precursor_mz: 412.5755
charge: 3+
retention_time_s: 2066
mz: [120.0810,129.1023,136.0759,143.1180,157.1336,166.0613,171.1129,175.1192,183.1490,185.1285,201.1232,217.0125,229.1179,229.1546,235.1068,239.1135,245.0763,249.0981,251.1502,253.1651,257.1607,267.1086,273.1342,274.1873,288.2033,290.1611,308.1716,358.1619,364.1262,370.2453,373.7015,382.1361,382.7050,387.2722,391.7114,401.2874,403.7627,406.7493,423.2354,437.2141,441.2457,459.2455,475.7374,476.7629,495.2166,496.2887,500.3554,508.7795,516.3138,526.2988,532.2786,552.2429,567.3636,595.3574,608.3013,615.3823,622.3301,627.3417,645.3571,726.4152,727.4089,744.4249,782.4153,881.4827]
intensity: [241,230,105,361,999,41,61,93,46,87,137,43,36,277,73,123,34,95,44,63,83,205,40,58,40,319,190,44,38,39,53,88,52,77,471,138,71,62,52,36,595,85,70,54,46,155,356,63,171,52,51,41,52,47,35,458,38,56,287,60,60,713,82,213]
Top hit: AIGIHEDILRV
ID confidence: 99%
Modified residues: none; Monoisotopic mass: 1234.7034 Da; Precursor mass error: +1.0 ppm; Bond coverage: 7 of 10; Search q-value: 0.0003; Specificity: one end was not made by the enzyme
Interpreted peaks:
- internal IG-CO, 143.1180
- a2, 157.1336
- internal IG, 171.1129
- b2, 185.1285
- internal DI-CO, 201.1232
- internal DI, 229.1179
- internal HE-CO, 239.1135
- internal ED, 245.0763
- internal HE-H2O, 249.0981
- internal IH, 251.1502
- y2-NH3, 257.1607
- internal HE, 267.1086
- y2, 274.1873
- internal GIH, 308.1716
- internal EDI, 358.1619
- internal HED-H2O, 364.1262
- y3-NH3, 370.2453
- internal HED, 382.1361
- y3, 387.2722
- internal GIHE, 437.2141
- y7^2, 441.2457
- internal IHED, 495.2166
- y4, 500.3554
- y9^2, 526.2988
- y5, 615.3823
- y6-H2O, 726.4152
- y6, 744.4249
- y7, 881.4827

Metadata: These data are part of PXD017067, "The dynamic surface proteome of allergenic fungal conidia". Sample details: organism: Alternaria alternata; material: resting conidia. Digested with trypsin. Mass spectrometer: Q Exactive.